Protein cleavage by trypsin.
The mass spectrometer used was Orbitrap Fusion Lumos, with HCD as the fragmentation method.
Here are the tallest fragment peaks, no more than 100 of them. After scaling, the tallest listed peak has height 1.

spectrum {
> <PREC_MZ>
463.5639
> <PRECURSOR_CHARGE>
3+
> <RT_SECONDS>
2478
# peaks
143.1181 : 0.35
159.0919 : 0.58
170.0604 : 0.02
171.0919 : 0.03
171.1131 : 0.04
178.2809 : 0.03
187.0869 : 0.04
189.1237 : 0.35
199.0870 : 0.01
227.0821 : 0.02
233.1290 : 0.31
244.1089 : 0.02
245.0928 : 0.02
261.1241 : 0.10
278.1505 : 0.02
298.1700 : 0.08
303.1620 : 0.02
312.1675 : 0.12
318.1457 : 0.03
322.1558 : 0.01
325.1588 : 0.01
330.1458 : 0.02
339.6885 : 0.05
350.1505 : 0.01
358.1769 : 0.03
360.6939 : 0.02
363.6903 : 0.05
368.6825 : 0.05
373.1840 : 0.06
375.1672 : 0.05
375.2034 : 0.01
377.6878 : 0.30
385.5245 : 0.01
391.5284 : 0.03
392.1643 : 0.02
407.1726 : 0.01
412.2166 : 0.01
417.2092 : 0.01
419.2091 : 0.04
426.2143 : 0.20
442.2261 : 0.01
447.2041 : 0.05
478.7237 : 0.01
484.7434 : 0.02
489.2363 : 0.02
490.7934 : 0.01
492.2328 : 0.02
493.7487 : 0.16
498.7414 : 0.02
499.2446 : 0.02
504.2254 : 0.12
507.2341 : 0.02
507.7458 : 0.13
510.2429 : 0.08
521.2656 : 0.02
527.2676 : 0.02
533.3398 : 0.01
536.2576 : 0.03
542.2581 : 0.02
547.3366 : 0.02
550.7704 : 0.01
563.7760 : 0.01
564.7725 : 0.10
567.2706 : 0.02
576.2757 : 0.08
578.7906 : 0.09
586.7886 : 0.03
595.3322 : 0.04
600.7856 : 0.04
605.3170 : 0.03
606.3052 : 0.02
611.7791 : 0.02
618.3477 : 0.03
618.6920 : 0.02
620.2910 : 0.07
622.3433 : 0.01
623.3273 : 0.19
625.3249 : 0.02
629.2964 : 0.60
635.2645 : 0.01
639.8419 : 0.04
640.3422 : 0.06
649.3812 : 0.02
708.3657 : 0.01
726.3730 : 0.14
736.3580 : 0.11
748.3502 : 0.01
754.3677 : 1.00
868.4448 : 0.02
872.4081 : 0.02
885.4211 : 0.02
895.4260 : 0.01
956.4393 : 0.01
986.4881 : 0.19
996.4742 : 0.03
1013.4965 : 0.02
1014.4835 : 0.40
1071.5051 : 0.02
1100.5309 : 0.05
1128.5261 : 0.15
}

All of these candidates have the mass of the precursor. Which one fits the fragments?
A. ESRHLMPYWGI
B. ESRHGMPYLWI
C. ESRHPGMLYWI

Option: A; peptide: ESRHLMPYWGI. Matches (b and y ions) = 13 for A, 6 for B and 5 for C.

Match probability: 0.99
Ions assigned:
immonium W	159.09
y2-H2O	171.11
y2	189.12
int PY-CO	233.13
int WG	244.11
int PY	261.12
b5-H2O++	303.16
b5++	312.17
int YW-CO	322.16
int YW	350.15
b6-H2O++	368.68
b3	373.18
y3	375.20
b6++	377.69
int MPY	392.16
int YWG	407.17
b7-H2O++	417.21
b7++	426.21
int PYW	447.20
b4-H2O	492.23
b8-H2O++	498.74
b8-H2O++ isotope	499.24
int PYWG	504.23
b8++	507.75
b4	510.24
a5	595.33
b9++	600.79
b5-H2O	605.32
b5-NH3	606.31
b10-H2O++	620.29
b5	623.33
b10++	629.30
a6	726.37
b6-H2O	736.36
b6	754.37
a8	986.49
b8-H2O	996.47
b8	1014.48